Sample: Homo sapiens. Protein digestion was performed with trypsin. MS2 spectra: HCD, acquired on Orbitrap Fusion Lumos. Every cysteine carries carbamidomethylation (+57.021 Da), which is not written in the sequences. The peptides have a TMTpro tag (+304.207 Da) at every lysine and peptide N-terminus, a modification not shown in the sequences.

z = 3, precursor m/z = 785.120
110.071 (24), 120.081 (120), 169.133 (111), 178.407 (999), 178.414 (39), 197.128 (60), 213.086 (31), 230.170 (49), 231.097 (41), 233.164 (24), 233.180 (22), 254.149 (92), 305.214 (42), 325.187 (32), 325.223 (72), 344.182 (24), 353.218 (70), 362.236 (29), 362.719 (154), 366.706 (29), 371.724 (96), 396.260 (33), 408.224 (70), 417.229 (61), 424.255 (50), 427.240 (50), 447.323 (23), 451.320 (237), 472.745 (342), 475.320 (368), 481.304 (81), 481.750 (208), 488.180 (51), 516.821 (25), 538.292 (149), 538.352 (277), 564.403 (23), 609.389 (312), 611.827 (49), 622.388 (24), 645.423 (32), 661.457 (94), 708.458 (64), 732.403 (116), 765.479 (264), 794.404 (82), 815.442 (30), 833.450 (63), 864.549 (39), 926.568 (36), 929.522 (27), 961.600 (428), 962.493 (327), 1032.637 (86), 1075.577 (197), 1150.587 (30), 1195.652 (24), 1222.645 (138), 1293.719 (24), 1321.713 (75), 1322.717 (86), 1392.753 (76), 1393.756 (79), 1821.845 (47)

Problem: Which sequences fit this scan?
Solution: GLPCTELFVAPVGVASK (very high)

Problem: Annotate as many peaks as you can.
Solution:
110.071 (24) unknown, 120.081 (120) F immonium, 169.133 (111) int PV-CO, 178.407 (999) unknown, 178.414 (39) unknown, 197.128 (60) int PV, 213.086 (31) int TE-H2O, 230.170 (49) unknown, 231.097 (41) int TE, 233.164 (24) unknown, 233.180 (22) unknown, 254.149 (92) int PVG, 305.214 (42) cleaved tag, 325.187 (32) int APVG, 325.223 (72) unknown, 344.182 (24) int TEL, 353.218 (70) int PVGV, 362.236 (29) b(1), 362.719 (154) unknown, 366.706 (29) unknown, 371.724 (96) unknown, 396.260 (33) unknown, 408.224 (70) unknown, 417.229 (61) unknown, 424.255 (50) int PVGVA, 427.240 (50) unknown, 447.323 (23) a(2), 451.320 (237) y(1), 472.745 (342) unknown, 475.320 (368) b(2), 481.304 (81) y(7)^2, 481.750 (208) unknown, 488.180 (51) int PCTE, 516.821 (25) y(8)^2, 538.292 (149) unknown, 538.352 (277) y(2), 564.403 (23) unknown, 609.389 (312) y(3), 611.827 (49) unknown, 622.388 (24) unknown, 645.423 (32) unknown, 661.457 (94) unknown, 708.458 (64) y(4), 732.403 (116) b(4), 765.479 (264) y(5), 794.404 (82) unknown, 815.442 (30) b(5)-H2O, 833.450 (63) b(5), 864.549 (39) y(6), 926.568 (36) unknown, 929.522 (27) unknown, 961.600 (428) y(7), 962.493 (327) b(6), 1032.637 (86) y(8), 1075.577 (197) b(7), 1150.587 (30) unknown, 1195.652 (24) unknown, 1222.645 (138) b(8), 1293.719 (24) a(9), 1321.713 (75) b(9), 1322.717 (86) b(9) 13C, 1392.753 (76) b(10), 1393.756 (79) b(10) 13C, 1821.845 (47) unknown